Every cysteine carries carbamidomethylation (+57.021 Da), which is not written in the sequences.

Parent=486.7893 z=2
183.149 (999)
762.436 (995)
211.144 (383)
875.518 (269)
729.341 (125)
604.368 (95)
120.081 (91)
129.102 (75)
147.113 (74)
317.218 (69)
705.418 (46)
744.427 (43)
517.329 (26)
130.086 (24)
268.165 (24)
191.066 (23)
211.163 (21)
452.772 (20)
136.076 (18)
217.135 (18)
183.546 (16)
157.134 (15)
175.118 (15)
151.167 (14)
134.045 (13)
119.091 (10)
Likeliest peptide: PLGTSSLGLK [99%]
Modifications: none
Elemental formula: C43H77N11O14
Calculated mass: 971.5651 Da
Matched intensity: 88%
From protein: Sodium- and chloride-dependent glycine transporter 2 (SLC6A5, Q9Y345)
Protein positions: 776-785
Protein's organism: Homo sapiens
Order not fixed by the main ion series: S5-L7, G8-L9
Annotated peaks:
183.149 (999) = a2
762.436 (995) = y8
211.144 (383) = b2
875.518 (269) = y9
729.341 (125) = ?
604.368 (95) = y6
120.081 (91) = ?
129.102 (75) = y1-H2O
147.113 (74) = y1
317.218 (69) = y3
705.418 (46) = y7
744.427 (43) = y8-H2O
517.329 (26) = ?
130.086 (24) = y1-NH3
268.165 (24) = b3
191.066 (23) = ?
211.163 (21) = ?
452.772 (20) = ?
136.076 (18) = ?
217.135 (18) = ?
183.546 (16) = ?
157.134 (15) = ?
175.118 (15) = ?
151.167 (14) = ?
134.045 (13) = ?
119.091 (10) = ?

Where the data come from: The specimen is from Homo sapiens. Fragmented by HCD.